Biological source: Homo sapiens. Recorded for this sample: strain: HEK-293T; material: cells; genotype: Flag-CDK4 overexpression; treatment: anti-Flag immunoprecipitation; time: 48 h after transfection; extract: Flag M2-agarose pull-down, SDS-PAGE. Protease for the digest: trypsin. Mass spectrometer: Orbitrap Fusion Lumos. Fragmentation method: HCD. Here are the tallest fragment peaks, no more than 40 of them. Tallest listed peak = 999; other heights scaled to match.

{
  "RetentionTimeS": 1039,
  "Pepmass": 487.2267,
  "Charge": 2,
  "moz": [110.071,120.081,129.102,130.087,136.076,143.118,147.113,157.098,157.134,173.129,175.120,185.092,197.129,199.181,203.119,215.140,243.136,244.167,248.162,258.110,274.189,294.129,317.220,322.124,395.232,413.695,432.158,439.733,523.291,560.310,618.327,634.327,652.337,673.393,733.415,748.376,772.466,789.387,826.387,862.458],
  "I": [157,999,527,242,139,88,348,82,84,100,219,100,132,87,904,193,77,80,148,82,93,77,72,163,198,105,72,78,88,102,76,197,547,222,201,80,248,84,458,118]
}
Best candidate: unknown
Precursor neutral mass: 972.439 Da